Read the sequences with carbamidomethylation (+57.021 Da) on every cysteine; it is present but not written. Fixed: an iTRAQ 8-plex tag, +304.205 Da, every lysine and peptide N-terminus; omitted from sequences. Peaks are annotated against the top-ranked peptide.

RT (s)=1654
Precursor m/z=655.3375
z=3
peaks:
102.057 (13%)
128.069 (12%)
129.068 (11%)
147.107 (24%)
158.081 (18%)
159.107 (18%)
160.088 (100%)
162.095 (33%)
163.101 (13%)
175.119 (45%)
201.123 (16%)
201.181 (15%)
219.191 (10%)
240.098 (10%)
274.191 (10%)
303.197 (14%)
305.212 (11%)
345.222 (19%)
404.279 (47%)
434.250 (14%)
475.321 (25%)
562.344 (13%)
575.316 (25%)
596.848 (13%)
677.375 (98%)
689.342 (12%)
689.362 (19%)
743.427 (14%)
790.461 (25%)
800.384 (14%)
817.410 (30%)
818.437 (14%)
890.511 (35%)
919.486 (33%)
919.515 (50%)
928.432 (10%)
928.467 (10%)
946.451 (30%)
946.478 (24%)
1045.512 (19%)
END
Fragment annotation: 175.119 = y1 +R, 274.191 = y2 +V, 345.222 = y3 +A, 575.316 = y5 +TE, 689.362 = y6 +N, 817.410 = y7 +Q, 946.451 = y8 +E, 1045.512 = y9 +V, 404.279 = b1 +V, 475.321 = b2 +A, 562.344 = b3 +S, 677.375 = b4 +D, 790.461 = b5 +L, 919.515 = b6 +E, 800.384 = y7-NH3, 928.432 = y8-H2O, 305.212 = cleaved tag
Top candidate: VASDLEVEQNTEAVR
Chance of being right: 90%
Alternatives: -
Precursor mass error: -13.1 ppm | Taxon: Mus musculus | Measured neutral mass: 1962.991 Da

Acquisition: The sample originates from Mus musculus. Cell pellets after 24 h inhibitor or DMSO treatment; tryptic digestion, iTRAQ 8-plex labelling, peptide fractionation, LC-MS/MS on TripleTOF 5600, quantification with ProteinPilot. Experimental condition: material: cultured fibroblast cells; time: 24 h treatment; medium: DMEM with 10% fetal bovine serum; mixed in run: normal NIH-3T3 and Ras-transformed NIH-3T3 cells treated with vehicle (DMSO), geldanamycin, PU-H71 or pochoxime A. Digested with trypsin. Data acquired on TripleTOF 5600.